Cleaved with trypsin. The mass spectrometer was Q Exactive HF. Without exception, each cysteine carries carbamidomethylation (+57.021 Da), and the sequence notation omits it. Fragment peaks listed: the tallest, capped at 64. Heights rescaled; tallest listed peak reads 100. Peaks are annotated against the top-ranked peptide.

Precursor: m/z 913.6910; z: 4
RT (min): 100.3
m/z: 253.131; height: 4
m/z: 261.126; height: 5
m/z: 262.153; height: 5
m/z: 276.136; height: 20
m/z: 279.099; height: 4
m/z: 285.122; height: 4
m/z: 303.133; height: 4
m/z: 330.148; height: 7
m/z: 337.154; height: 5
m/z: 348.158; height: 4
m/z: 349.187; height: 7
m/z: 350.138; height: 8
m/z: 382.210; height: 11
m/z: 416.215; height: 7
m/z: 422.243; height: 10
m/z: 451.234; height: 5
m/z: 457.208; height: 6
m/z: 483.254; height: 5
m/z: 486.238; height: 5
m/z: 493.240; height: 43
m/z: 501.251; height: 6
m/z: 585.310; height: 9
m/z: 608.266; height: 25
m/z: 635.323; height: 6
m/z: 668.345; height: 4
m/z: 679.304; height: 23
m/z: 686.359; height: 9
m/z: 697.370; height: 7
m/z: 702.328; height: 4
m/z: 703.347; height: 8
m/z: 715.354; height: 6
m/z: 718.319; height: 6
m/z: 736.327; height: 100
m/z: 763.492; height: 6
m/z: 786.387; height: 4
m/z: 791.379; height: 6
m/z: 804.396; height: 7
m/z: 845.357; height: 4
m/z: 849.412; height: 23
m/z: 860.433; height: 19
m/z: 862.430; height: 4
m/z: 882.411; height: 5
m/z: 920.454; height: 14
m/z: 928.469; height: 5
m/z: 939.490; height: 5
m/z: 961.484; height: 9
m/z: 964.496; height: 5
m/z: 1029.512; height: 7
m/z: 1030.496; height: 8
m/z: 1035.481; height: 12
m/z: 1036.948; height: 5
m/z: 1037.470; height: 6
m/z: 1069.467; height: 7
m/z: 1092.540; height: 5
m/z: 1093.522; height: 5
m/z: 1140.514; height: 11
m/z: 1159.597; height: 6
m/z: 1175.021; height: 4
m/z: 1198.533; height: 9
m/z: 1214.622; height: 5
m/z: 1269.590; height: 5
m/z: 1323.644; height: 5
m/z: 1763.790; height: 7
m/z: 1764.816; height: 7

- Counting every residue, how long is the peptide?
  Its length is 34 residues.

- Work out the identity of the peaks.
  y2 262.15
y3 349.19
y5 493.24
y6 608.27
y7 679.30
y8 736.33
y9 849.41
y10 920.45
y11 1035.48
y12 1198.53
y13 1269.59
y17 1763.79
y17(2+) 882.41
y20(2+) 1030.50
b2 276.14
b4 501.25
b6 697.37
b7 860.43
b8 961.48
b11 1214.62
y8-18 718.32
PY internal 261.13
YD internal 279.10
PYS-18 internal 330.15
PYS internal 348.16
AYD internal 350.14
PGVQ internal 382.21
PQPV internal 422.24
QPQP internal 451.23
PQPY internal 486.24
PQPVY internal 585.31
PQPVYT internal 686.36

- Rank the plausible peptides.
  FQPQPVYTPGVQSYAPQPYSFAYDAIGADGSSSR (0.99)

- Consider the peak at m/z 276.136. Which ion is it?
  m/z 276.136 = b2; the first 2 residues (FQ), charge 1+.

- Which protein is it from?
  Cuticular protein, putative (8028330, B7PDK2, Ixodes scapularis), residues 32 to 65.